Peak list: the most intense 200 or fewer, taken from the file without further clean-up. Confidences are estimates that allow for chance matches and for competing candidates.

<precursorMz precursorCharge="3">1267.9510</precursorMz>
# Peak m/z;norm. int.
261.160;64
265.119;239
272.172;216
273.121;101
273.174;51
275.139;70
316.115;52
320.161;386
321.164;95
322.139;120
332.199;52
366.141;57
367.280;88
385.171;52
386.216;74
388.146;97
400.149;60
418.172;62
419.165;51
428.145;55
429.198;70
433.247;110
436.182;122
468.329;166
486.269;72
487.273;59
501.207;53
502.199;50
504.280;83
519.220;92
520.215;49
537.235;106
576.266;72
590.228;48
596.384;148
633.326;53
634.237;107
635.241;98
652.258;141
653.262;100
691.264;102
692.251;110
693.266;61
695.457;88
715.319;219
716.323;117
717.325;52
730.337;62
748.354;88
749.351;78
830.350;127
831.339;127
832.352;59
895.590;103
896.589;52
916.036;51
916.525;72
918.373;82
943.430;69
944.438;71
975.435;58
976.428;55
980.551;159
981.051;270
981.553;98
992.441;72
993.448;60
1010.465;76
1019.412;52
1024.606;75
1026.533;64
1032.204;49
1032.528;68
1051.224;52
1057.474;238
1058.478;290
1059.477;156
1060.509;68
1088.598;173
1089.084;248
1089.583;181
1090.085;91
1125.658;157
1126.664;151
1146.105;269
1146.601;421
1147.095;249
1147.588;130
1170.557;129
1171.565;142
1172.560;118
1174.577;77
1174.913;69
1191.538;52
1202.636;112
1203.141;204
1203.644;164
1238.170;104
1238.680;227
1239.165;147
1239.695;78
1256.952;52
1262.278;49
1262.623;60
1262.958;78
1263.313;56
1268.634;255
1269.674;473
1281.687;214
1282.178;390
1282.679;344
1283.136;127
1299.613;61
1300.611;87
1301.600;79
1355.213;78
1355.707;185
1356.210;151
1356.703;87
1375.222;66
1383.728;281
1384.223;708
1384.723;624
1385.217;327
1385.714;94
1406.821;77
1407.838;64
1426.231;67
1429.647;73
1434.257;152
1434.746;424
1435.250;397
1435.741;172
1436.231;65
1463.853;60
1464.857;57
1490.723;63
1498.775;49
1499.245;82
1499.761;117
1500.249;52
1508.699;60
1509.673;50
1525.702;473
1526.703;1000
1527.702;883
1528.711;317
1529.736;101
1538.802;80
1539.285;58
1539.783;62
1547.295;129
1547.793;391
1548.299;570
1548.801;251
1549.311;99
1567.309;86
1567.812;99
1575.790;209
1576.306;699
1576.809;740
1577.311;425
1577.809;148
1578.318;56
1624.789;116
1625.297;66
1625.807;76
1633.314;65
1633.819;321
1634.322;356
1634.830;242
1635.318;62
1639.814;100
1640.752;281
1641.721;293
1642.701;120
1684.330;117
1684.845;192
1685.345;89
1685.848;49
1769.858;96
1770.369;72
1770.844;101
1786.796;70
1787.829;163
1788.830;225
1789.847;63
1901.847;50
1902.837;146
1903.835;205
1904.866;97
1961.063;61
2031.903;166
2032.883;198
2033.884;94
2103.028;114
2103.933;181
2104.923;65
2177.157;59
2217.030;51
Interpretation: TYGNTDGPETGFSAIDTDER(+10)NSGPALTESLVQTLVK(+8) (very high, 99%)
Mods: a heavy SILAC label on R20 and a heavy SILAC label on K36
Intensity explained: 38%
Bonds covered: 26 of 35
Source protein: Cyclin-dependent kinase 12 (CDK12, Q9NYV4)
Precursor neutral mass: 3800.831 Da
Assignments: 265.119 is b2; 273.121 is internal GNT; 322.139 is b3; 367.280 is y3; 385.171 is internal GPET; 388.146 is internal GNTD; 418.172 is b4-H2O; 419.165 is b4-NH3; 436.182 is b4; 468.329 is y4; 519.220 is b5-H2O; 520.215 is b5-NH3; 537.235 is b5; 596.384 is y5; 634.237 is b6-H2O; 652.258 is b6; 653.262 is b6 isotope; 691.264 is b7-H2O; 692.251 is b7-NH3; 695.457 is y6; 895.590 is y8; 896.589 is y8 isotope; 916.036 is y17++; 980.551 is y18++; 981.051 is y18++ isotope; 981.553 is y18++ 2nd isotope; 1019.412 is b10-NH3; 1024.606 is y9; 1088.598 is y20++; 1125.658 is y10; 1126.664 is y10 isotope; 1146.105 is y21++; 1146.601 is y21++ isotope; 1147.095 is y21++ 2nd isotope; 1147.588 is y21++ 3rd isotope; 1202.636 is y22++; 1203.141 is y22++ isotope; 1203.644 is y22++ 2nd isotope; 1238.170 is y23++; 1238.680 is y23++ isotope; 1262.278 is precursor-NH3+++; 1262.623 is precursor-NH3+++ isotope; 1262.958 is precursor-NH3+++ 2nd isotope; 1281.687 is y24++; 1282.178 is y24++ isotope; 1282.679 is y24++ 2nd isotope; 1355.213 is y25++; 1355.707 is y25++ isotope; 1356.210 is y25++ 2nd isotope; 1356.703 is y25++ 3rd isotope; 1375.222 is y26-NH3++; 1383.728 is y26++; 1384.223 is y26++ isotope; 1384.723 is y26++ 2nd isotope; 1385.217 is y26++ 3rd isotope; 1406.821 is y13; 1434.257 is y27++; 1463.853 is y14; 1464.857 is y14 isotope; 1498.775 is y28++; 1538.802 is y29-NH3++; 1547.295 is y29++; 1547.793 is y29++ isotope; 1548.299 is y29++ 2nd isotope; 1548.801 is y29++ 3rd isotope; 1567.309 is y30-NH3++; 1567.812 is y30-NH3++ isotope; 1575.790 is y30++; 1624.789 is y31-NH3++; 1625.297 is y31-NH3++ isotope; 1625.807 is y31-NH3++ 2nd isotope; 1633.314 is y31++

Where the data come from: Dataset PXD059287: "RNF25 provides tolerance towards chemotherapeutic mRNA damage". The sample was obtained from Homo sapiens. Peptides were generated by digestion with trypsin. Note that the data were acquired on Q Exactive Plus with HCD fragmentation.